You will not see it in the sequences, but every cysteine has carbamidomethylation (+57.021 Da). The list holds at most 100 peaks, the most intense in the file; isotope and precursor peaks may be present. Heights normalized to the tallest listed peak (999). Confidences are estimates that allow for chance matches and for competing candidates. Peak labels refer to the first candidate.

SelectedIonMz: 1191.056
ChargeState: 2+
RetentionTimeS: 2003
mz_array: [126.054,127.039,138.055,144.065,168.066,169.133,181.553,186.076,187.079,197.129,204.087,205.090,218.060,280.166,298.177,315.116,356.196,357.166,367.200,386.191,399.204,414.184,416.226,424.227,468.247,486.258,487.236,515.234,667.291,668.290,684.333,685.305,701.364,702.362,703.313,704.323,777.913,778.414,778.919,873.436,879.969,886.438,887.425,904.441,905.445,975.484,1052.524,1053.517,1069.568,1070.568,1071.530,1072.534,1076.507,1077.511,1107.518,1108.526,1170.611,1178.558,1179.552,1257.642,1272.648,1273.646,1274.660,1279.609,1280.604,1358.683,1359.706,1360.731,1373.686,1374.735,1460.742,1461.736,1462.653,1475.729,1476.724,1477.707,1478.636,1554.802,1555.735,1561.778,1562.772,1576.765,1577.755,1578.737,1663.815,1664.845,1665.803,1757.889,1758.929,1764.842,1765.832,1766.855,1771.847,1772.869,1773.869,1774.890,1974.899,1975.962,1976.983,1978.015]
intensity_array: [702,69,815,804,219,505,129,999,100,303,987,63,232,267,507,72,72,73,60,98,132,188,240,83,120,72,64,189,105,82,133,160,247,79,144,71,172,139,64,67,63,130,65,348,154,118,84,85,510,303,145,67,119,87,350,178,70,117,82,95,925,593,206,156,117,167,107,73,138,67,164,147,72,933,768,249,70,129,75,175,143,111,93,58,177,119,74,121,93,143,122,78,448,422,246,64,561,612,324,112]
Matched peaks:
* 138.06 = HexNAc fragment oxonium
* 144.07 = HexNAc fragment oxonium
* 168.07 = HexNAc-2H2O oxonium
* 169.13 = int(PV-CO)
* 186.08 = HexNAc-H2O oxonium
* 187.08 = HexNAc-H2O oxonium M+1
* 197.13 = int(PV)
* 204.09 = HexNAc oxonium
* 205.09 = HexNAc oxonium M+1
* 218.06 = b2+
* 280.17 = int(PVT-H2O)
* 298.18 = int(PVT)
* 315.12 = b3+
* 399.20 = y4-NH3+
* 414.18 = b4+
* 416.23 = y4+
* 486.26 = int(PVTST)
* 487.24 = a5+
* 515.23 = b5+
* 684.33 = y7-NH3+
* 685.31 = b7-H2O+
* 701.36 = y7+
* 702.36 = y7+ M+1
* 703.31 = b7+
* 777.91 = y16++
* 778.41 = y16++ M+1
* 778.92 = y16++ M+2
* 873.44 = y9+
* 886.44 = Y0++
* 1052.52 = y11-NH3+
* 1053.52 = b11-H2O+
* 1069.57 = y11+
* 1070.57 = y11+ M+1
* 1071.53 = b11+
* 1072.53 = b11+ M+1
* 1170.61 = y12+
* 1257.64 = y13+
* 1358.68 = y14+
* 1554.80 = y16+
* 1771.85 = Y0+
ID: GCPVTSTPVTAPSTPSGR and O-linked sugar of composition HexNAc3 (+609.238 Da), position not fixed by the fragments - 90%

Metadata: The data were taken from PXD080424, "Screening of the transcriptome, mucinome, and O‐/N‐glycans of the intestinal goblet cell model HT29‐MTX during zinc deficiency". The biological material was derived from Homo sapiens. For digestion, trypsin was used. Mass spectrometer Orbitrap Eclipse, fragmentation HCD.